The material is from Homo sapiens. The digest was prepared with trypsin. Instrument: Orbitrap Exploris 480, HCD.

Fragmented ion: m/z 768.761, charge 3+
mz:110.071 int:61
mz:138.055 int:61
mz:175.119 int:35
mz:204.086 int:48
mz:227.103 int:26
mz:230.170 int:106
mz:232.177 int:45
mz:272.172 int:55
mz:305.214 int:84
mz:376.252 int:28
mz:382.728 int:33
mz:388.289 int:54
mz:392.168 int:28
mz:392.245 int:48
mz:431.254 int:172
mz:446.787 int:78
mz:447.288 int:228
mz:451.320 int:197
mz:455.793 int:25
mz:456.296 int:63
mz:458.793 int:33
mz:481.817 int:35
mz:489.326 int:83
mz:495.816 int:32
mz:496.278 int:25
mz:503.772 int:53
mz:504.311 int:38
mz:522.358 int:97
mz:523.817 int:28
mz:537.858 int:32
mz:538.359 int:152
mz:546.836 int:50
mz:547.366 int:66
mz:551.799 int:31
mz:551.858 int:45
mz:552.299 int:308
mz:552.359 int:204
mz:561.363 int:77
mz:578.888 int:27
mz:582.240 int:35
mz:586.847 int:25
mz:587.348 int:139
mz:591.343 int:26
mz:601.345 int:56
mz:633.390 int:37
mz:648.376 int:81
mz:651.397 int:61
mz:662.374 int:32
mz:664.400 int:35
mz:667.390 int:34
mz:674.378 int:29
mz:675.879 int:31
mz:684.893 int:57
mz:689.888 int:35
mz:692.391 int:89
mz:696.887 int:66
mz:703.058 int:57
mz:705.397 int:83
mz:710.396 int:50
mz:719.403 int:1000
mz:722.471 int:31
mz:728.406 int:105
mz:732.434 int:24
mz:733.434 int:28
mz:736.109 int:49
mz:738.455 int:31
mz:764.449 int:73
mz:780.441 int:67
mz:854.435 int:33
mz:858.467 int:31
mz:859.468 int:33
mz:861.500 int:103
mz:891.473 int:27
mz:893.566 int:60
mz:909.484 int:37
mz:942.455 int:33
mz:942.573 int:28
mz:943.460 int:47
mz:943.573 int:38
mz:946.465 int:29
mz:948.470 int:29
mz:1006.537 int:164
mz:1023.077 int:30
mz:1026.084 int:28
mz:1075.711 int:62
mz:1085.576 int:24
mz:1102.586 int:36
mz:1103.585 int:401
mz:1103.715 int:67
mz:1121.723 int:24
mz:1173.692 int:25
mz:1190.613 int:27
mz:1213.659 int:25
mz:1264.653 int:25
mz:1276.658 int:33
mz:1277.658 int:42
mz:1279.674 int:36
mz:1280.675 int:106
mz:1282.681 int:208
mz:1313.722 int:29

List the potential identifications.
(+304.21)-SK(+304.21)S(+79.97)PLPPEEEAK(+304.21)
How sure: very high, 98%

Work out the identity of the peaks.
  1103.585 y(7)
  552.299 y(7)^2
  447.288 b(3)-H3PO4^2
  552.359 b(5)-H3PO4^2
  451.320 y(1)
  1006.537 y(6)
  522.358 y(2)
  305.214 cleaved tag
  1103.715 b(5)-H3PO4
  780.441 y(4)
  651.397 y(3)
  893.566 b(3)-H3PO4
  601.345 b(5)^2
  503.772 y(6)^2
  392.245 b(1)
  909.484 y(5)
  633.390 y(3)-H2O
  689.888 b(7)-NH3^2
  582.240 int(PPEEE)
  495.816 b(4)-H3PO4^2
  1313.722 y(9)
  891.473 y(5)-H2O
  496.278 b(3)^2
  1085.576 y(7)-H2O

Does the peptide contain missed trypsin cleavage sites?
Total missed: 1 (after K2).

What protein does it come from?
Heterogeneous nuclear ribonucleoprotein U-like protein 2 (HNRNPUL2, Q1KMD3), residues 226 to 237.

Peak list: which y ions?
y1, y2, y3, y4, y5, y6, y7 and y9.

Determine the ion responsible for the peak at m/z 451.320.
The ion y(1) accounts for m/z 451.320: the last residue (K), charge 1+.